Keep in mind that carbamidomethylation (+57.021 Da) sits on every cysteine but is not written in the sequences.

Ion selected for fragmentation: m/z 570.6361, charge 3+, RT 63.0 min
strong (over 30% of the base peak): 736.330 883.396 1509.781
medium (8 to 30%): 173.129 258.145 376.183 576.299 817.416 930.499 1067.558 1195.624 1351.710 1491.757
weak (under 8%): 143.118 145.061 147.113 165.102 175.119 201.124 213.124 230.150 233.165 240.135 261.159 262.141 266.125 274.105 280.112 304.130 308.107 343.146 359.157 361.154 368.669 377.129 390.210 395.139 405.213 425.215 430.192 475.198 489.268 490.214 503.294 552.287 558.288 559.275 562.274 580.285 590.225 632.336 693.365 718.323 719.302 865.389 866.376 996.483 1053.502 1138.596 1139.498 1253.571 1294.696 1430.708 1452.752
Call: SLGTGVGAHLANEIQSR
Probability: 0.99
PTMs: none | Chemical formula: C71H120N24O25 | Share of listed intensity explained: 46% | Cleavages seen: 13 of 16 | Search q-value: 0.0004 | Neutral mass: 1708.886 Da | Cleavage: one end was not made by the enzyme | Residues the ladder does not order: S1-L2, A11-N12, Q15-S16
Interpreted peaks:
173.129 a2+
175.119 y1+
201.124 b2+
230.150 a3+
240.135 b3-H2O+
258.145 b3+
266.125 GAH internal
390.210 y3+
503.294 y4+
632.336 y5+
817.416 y7+
930.499 y8+
1067.558 y9+
1138.596 y10+
1195.624 y11+
1294.696 y12+
1351.710 y13+
1452.752 y14+
1491.757 y15-H2O+
1509.781 y15+

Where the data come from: Experimental condition: organism: Cuerna striata; material: spermatostyles (pooled from several males); extract: SDS-PAGE gel slice, in-gel tryptic digest; fraction: gel slice 3. Cleavage enzyme: trypsin. Acquisition instrument: Orbitrap Fusion Lumos.